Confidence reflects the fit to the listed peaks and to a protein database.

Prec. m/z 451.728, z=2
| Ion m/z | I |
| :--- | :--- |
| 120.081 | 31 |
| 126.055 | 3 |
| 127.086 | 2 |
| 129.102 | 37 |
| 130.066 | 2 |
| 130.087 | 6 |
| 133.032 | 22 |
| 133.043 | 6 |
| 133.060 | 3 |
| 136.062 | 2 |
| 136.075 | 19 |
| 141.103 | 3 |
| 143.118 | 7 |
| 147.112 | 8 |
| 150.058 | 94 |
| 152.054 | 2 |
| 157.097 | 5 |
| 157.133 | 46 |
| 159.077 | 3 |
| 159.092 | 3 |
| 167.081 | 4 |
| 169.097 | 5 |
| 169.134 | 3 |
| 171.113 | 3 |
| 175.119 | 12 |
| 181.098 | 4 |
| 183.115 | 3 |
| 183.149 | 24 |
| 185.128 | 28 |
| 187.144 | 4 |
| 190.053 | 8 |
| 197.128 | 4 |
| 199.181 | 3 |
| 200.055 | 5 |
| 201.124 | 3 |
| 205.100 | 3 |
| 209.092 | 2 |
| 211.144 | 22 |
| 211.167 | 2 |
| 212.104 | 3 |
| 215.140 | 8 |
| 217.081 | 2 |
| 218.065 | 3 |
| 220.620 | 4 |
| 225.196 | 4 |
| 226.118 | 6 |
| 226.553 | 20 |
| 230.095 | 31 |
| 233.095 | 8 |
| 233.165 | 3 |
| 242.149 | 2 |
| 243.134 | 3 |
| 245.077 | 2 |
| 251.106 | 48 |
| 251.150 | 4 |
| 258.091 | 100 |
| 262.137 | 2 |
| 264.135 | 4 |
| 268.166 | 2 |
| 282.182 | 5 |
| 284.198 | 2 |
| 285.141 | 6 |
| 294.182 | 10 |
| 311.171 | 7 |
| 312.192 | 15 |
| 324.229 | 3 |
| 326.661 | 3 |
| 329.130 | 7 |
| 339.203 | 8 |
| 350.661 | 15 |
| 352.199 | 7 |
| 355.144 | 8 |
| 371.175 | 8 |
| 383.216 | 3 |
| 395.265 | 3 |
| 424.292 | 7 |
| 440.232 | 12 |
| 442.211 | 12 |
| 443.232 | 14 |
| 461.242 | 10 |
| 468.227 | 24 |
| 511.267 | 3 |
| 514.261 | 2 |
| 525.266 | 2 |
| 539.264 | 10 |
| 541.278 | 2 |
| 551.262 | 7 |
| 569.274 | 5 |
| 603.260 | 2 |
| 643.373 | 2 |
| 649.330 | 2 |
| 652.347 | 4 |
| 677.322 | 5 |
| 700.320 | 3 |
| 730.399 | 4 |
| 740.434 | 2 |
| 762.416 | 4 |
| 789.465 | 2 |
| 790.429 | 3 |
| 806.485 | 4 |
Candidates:
* LAPC(cam)PLTM	98%
Modifications: carbamidomethylation on C4 | Calculated monoisotopic mass: 901.4401 Da | Intensity explained: 38% | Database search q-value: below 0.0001 | From protein: Manganese transport regulator (Ferpe_0372, H9UAG9) | Protein positions: 147-154 | Peptide ends: one end was not made by the enzyme | Residues whose order the peaks leave open: L1-A2
Matched peaks:
y(1)	150.058
y(2)	251.106
y(4)	461.242
b(2)	185.128
b(3)	282.182
b(4)	442.211
b(5)	539.264
b(6)	652.347
y(2)-H2O	233.095
y(4)-H2O	443.232
y(5)-H2O	603.260
y(6)-H2O	700.320
a(2)	157.133
a(5)	511.267
int. PLT-H2O	294.182
int. PLT	312.192
int. APC(cam)	329.130
int. PC(cam)P	355.144
int. C(cam)PL	371.175
int. PC(cam)PL	468.227
int. PC(cam)PLT	569.274
imm C(cam)	133.043

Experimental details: The sample was prepared from Fervidobacterium pennivorans DSM 9078. Sample conditions: strain: DSM 9078; genome: CP003260. Digestion of the proteins employed trypsin. Instrument of acquisition: Orbitrap Exploris 480.